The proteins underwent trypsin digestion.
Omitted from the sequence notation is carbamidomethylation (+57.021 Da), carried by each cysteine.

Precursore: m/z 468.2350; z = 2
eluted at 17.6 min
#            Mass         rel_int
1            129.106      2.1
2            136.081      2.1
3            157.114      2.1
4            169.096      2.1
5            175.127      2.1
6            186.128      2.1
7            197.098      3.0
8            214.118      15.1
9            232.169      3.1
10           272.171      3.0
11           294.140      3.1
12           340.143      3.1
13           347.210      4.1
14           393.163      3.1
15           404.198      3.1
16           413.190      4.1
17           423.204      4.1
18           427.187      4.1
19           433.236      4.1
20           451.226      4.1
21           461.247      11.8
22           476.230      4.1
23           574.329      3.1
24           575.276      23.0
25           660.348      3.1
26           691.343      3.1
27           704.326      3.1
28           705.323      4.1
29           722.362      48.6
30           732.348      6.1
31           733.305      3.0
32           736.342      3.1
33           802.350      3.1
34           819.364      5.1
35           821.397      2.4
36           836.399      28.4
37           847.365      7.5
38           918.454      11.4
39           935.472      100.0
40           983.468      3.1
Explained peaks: 347.210: y(3) +ATR | 461.247: y(4) +N | 575.276: y(5) +N | 722.362: y(6) +F | 836.399: y(7) +N | 214.118: b(2) +VN | 705.323: y(6)-NH3 | 819.364: y(7)-NH3 | 197.098: b(2)-NH3 | 186.128: a(2) | 935.472: p
Ranking:
#1 VNFNNATR [0.99]
Mods: none
Elemental formula: C39H62N14O13
Error: -7.1 ppm
Cleavages seen: 5 of 7
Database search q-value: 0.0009
Observed mass: 934.455 Da
Residues the ladder does not order: A6-R8